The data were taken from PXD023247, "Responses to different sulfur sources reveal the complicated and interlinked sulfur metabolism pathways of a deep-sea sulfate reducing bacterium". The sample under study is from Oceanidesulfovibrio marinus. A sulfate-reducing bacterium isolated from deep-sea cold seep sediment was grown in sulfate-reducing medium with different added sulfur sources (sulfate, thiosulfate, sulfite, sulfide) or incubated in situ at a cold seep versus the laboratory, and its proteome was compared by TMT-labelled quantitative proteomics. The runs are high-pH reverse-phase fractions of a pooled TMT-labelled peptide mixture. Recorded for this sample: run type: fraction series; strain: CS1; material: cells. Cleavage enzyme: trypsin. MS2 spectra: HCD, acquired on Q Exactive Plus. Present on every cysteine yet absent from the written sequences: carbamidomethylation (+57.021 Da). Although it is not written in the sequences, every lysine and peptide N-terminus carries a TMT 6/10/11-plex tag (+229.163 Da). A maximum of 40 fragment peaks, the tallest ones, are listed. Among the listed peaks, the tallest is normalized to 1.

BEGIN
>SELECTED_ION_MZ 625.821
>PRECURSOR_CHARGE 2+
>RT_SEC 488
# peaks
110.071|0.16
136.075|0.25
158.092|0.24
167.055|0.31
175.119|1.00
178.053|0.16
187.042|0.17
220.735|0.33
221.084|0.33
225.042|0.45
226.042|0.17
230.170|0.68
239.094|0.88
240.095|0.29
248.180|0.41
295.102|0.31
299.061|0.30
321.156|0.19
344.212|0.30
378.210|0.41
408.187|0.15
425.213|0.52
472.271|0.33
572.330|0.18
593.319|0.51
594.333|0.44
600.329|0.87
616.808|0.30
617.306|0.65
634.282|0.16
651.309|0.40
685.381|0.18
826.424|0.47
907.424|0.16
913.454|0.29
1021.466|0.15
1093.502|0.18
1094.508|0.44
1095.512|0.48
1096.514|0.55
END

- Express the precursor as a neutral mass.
  1249.627 Da, the result of (m/z minus 1.00728) times 2.

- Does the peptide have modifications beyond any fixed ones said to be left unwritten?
  None.

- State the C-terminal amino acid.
  Arginine [R].

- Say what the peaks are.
  175.12: y1 +R; 425.21: y3 +SY; 651.31: y5 +PE; 907.42: y7 +QQ; 344.21: b1 +N; 472.27: b2 +Q; 600.33: b3 +Q; 826.42: b5 +PE; 913.45: b6 +S; 158.09: y1-17; 321.16: y2-17; 408.19: y3-17; 634.28: y5-17; 572.33: a3; 616.81: prec-18^2+; 617.31: prec-17^2+; 136.08: imm(Y); 230.17: whole tag

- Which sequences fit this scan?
  NQQPESYR, probability 99%

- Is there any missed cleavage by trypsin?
  There are none.

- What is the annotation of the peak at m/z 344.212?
  m/z 344.212 is labelled b1, which refers to the first residue (N), charge 1+.

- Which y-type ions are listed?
  y1, y3, y5 and y7.

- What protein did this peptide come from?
  CoB--CoM heterodisulfide reductase iron-sulfur subunit A family protein (DQK91_16370, A0A6P1ZHA7), residues 176 to 183.